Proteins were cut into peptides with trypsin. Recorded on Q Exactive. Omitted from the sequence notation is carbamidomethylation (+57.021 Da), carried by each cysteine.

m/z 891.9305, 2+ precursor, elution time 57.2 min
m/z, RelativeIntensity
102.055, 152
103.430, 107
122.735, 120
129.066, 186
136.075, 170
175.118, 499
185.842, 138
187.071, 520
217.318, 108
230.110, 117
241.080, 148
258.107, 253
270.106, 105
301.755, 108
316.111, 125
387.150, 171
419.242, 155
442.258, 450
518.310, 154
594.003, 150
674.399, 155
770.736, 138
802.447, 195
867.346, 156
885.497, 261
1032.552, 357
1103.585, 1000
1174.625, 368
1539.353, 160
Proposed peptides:
  AGEESAAAFM(ox)QGVVMIR | secure
Modifications: oxidation on M10
Elemental formula: C75H123N21O25S2
Matched intensity: 33%
Bond coverage: 7 of 16
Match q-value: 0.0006
Observed mass: 1781.846 Da
Peaks accounted for:
175.12,y1
885.50,y8-CH4SO
258.11,b3
129.07,b2
387.15,b4
419.24,y3
674.40,y6
518.31,y4
102.06,E immonium
316.11,internal-GEE
230.11,a3